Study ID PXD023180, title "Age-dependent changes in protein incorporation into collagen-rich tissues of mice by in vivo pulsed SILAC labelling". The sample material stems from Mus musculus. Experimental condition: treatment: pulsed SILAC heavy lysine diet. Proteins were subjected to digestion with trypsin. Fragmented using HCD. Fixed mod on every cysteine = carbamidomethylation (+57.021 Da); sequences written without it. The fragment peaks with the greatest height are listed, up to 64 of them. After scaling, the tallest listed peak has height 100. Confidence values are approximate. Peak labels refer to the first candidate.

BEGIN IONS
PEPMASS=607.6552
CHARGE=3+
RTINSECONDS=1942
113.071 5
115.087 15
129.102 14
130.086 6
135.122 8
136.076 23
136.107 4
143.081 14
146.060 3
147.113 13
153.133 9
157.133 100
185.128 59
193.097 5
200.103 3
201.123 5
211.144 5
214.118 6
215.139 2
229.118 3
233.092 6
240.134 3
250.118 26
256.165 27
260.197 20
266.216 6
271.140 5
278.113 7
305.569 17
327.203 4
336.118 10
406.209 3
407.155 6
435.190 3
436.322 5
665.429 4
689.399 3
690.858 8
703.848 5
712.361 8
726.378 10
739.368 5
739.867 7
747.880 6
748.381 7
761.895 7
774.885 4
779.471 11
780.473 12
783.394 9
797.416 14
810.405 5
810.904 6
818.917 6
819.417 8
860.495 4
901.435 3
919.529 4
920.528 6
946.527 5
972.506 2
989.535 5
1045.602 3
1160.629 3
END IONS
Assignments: 147.113 is y1, 260.197 is y2, 860.495 is y7, 989.535 is y8, 712.361 is y12²⁺, 747.880 is y13²⁺, 783.394 is y14²⁺, 818.917 is y15²⁺, 185.128 is b2, 256.165 is b3, 327.203 is b4, 129.102 is y1-H2O, 130.086 is y1-NH3, 972.506 is y8-NH3, 703.848 is y12-NH3²⁺, 739.368 is y13-NH3²⁺, 774.885 is y14-NH3²⁺, 810.405 is y15-NH3²⁺, 157.133 is a2, 115.087 is AA-CO internal, 143.081 is AA internal, 200.103 is AAG internal, 201.123 is VE-CO internal, 214.118 is AAA internal, 229.118 is VE internal, 271.140 is AAAG internal, 336.118 is GYD internal, 407.155 is AGYD internal, 435.190 is GYDV internal, 136.076 is imm Y, 739.867 is y13-NH3²⁺ 13C, 748.381 is y13²⁺ 13C, 810.904 is y15-NH3²⁺ 13C, 819.417 is y15²⁺ 13C
Ranking:
#1 ALAAAGYDVEKNNSR[+0.9840]IK 0.85
Mods: citrullination on R15
Formula: C78H129N23O27
Monoisotopic mass: 1819.9428 Da
Share of listed intensity explained: 67%
Precursor neutral mass: 1819.944 Da
Residues the ladder does not order: A1-L2, G6-V9, K11-R15